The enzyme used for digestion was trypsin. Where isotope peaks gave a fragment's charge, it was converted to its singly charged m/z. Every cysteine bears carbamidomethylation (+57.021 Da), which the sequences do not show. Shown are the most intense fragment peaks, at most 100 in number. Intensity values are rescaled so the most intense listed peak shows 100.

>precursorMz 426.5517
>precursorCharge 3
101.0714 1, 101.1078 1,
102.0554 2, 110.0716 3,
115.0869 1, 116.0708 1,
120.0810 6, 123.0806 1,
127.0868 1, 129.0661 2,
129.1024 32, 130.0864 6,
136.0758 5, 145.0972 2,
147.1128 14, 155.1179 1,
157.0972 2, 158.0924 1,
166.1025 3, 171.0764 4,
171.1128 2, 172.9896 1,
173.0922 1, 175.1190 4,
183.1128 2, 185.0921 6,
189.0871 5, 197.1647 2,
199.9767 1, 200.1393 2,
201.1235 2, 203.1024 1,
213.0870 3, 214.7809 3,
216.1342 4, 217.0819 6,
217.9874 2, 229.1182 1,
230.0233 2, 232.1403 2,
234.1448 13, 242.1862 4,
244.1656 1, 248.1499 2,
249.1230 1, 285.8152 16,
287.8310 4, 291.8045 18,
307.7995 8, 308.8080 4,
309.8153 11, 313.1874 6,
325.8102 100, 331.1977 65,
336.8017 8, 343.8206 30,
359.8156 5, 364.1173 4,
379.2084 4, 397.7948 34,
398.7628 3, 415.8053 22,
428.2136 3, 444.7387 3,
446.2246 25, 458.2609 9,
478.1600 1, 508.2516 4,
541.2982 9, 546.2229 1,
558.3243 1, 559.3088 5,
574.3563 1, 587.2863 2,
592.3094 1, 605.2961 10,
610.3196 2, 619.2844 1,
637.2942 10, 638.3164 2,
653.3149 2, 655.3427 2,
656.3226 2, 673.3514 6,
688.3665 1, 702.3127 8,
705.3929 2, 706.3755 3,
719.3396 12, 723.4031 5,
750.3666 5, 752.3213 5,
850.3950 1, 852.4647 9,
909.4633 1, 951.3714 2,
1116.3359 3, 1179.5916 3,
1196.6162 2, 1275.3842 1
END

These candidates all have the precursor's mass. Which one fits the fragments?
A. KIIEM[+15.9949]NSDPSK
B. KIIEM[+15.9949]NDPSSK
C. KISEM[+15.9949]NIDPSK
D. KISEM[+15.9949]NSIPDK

C; KISEM[+15.9949]NIDPSK. Matched b and y ions by option: 6 for A, 3 for B, 11 for C and 7 for D.

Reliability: 99%
Assignments: y1 +K (147.1128) | y2 +S (234.1448) | y3 +P (331.1977) | y3^2+ (166.1025) | y4 +D (446.2246) | y5 +I (559.3088) | y6 +N (673.3514) | b2 +KI (242.1862) | b4 +SE (458.2609) | b5 +M[+15.9949] (605.2961) | b6 +N (719.3396) | y1-18 (129.1024) | y1-17 (130.0864) | y2-18 (216.1342) | y3-18 (313.1874) | y3-18^2+ (157.0972) | y4-18 (428.2136) | y5-18 (541.2982) | y6-18 (655.3427) | y6-17 (656.3226) | b5-18 (587.2863) | b6-17 (702.3127) | a1 (101.1078) | internal SEM[+15.9949] (364.1173) | internal SEM[+15.9949]N (478.1600) | E immonium (102.0554)